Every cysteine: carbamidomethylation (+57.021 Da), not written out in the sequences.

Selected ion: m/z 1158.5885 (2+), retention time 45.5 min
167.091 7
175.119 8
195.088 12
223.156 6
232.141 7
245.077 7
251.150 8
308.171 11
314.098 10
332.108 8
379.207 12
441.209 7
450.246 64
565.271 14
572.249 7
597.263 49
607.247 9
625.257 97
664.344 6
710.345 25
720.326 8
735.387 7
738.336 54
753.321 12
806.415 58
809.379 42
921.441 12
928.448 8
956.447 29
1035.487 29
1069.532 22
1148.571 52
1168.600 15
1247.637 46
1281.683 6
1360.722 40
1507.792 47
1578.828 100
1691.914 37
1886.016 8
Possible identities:
  DESVGHIAFLVLNDAAVDAFGR	99%
Modifications: none | Formula: C103H158N28O33 | Theoretical neutral mass: 2315.1546 Da | Precursor mass error: +3.4 ppm | Explained intensity: 96% | Cleavages seen: 17 of 21 | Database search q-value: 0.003 | Organism: Trichuris suis
Matched peaks:
167.091: int(GH-CO)
175.119: y1
195.088: int(GH)
223.156: int(HI-CO)
232.141: y2
245.077: b2
251.150: int(HI)
308.171: int(GHI)
314.098: b3-H2O
332.108: b3
379.207: y3
450.246: y4
565.271: y5
597.263: a6
607.247: b6-H2O
625.257: b6
664.344: y6
710.345: a7
720.326: b7-H2O
738.336: b7
806.415: y8
809.379: b8
921.441: y9
928.448: a9
956.447: b9
1035.487: y10
1069.532: b10
1148.571: y11
1168.600: b11
1247.637: y12
1281.683: b12
1360.722: y13
1507.792: y14
1578.828: y15
1691.914: y16

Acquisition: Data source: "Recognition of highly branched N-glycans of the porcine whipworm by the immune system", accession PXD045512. Taxonomy: Trichuris suis. The proteins were cleaved with trypsin. Analysis was carried out on Q Exactive.